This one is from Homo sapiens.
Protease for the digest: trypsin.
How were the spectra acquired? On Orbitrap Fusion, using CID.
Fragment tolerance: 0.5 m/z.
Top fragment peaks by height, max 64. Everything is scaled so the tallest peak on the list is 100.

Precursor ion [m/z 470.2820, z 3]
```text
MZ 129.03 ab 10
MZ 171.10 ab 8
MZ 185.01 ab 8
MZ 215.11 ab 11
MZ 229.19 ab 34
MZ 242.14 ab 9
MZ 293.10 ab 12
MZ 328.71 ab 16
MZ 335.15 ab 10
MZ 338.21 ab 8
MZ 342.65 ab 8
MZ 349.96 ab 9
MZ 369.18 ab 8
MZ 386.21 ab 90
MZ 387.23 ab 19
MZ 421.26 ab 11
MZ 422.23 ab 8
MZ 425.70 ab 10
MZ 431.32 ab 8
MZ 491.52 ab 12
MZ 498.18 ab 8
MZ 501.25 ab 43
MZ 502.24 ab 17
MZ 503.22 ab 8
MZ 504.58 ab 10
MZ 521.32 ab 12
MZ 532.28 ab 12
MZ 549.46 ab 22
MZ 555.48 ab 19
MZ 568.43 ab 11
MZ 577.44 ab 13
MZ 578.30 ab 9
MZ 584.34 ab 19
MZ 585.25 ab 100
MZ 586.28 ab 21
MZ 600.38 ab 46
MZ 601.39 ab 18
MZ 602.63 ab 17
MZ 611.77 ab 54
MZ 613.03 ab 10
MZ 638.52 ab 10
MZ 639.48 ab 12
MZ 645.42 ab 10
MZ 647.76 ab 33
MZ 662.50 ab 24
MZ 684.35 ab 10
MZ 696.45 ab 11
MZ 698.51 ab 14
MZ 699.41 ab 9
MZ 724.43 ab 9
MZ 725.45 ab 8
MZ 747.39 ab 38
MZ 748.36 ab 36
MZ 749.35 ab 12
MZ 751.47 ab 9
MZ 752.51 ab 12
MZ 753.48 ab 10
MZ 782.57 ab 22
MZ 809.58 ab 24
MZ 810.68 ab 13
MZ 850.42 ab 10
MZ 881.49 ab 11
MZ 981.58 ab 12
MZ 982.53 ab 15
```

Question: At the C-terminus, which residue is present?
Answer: R, that is, arginine.

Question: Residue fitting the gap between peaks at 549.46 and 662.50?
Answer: The residue matching the gap of 113.04 is leucine or isoleucine (L/I), residue mass 113.08.

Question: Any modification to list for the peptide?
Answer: No modifications to list.

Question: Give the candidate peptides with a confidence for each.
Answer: IKPPLIFVDPNR [99%]

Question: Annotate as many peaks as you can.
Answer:
386.21	y3
501.25	y4
600.38	y5
747.39	y6
584.34	y10^2+
242.14	b2
549.46	b5
662.50	b6
809.58	b7
369.18	y3-NH3
387.23	y3 isotope
502.24	y4 isotope
601.39	y5 isotope
810.68	b7 isotope